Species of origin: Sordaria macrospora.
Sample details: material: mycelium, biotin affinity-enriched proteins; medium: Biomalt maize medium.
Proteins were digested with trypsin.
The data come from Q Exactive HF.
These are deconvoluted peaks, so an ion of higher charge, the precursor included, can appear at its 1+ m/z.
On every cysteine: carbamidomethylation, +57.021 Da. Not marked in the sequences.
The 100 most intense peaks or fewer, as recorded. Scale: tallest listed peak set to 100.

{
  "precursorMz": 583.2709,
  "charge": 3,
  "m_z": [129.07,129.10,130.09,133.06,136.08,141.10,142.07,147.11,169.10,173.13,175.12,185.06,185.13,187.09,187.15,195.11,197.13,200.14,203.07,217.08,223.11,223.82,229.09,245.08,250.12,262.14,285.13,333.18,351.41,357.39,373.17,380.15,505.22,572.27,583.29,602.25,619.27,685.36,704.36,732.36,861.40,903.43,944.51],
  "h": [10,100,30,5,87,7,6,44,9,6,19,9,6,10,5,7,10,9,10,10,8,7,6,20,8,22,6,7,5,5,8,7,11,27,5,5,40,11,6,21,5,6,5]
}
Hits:
* AGAKDELSDEINNEDK (confidence 99%)
Precursor error: +0.0 ppm; Bond coverage: 9 of 15; From protein: non-specific serine/threonine protein kinase (SMACR_02237, A0A8S8ZFS3); Location: 899-914; Organism: Sordaria macrospora; Neutral mass: 1746.791 Da
Matched peaks: 129.07 = b2 | 129.10 = y1-H2O | 130.09 = y1-NH3 | 147.11 = y1 | 187.09 = y3-H2O²⁺ | 262.14 = y2 | 373.17 = y3-H2O | 505.22 = y4 | 572.27 = b6 | 602.25 = y5-NH3 | 619.27 = y5 | 685.36 = b7 | 732.36 = y6 | 861.40 = y7